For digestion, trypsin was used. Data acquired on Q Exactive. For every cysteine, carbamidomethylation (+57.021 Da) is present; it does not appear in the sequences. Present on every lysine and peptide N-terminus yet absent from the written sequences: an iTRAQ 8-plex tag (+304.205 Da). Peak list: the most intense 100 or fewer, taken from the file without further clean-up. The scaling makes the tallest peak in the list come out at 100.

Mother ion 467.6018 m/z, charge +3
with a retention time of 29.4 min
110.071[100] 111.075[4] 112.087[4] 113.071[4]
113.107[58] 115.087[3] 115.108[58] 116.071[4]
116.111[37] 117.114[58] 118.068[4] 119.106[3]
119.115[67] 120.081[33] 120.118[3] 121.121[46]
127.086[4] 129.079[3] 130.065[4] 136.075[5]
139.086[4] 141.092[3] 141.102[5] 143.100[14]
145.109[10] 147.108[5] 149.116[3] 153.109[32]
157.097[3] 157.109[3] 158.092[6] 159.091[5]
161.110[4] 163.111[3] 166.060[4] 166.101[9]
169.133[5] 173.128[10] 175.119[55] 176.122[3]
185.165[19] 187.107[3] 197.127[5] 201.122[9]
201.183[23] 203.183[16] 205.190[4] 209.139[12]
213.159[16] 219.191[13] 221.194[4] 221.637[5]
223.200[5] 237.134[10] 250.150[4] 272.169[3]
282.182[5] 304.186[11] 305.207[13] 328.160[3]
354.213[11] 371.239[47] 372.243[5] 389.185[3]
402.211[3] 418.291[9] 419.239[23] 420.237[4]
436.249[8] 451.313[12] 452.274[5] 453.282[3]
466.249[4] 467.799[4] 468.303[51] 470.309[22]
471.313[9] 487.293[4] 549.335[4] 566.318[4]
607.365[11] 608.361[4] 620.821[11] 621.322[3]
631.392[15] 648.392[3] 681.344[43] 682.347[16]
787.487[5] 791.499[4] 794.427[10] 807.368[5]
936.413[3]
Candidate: FNDIHVPVR - 99%
Monoisotopic mass: 1399.7879 Da | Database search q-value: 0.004
Fragment assignments: 110.07 immonium H; 111.08 immonium H 13C; 112.09 immonium R-NH3; 113.11 reporter ion; 115.11 reporter ion; 116.11 reporter ion; 117.11 reporter ion; 119.11 reporter ion; 119.12 reporter ion; 120.12 reporter ion; 121.12 reporter ion; 157.11 y1-H2O; 158.09 y1-NH3; 169.13 internal-VP-CO; 175.12 y1; 176.12 y1 13C; 197.13 internal-VP; 209.14 internal-HV-CO; 237.13 internal-HV; 304.19 y5++; 354.21 y3-NH3; 371.24 y3; 372.24 y3 13C; 452.27 b1; 453.28 b1 13C; 470.31 y4; 471.31 y4 13C; 566.32 b2; 607.37 y5; 681.34 b3; 682.35 b3 13C; 794.43 b4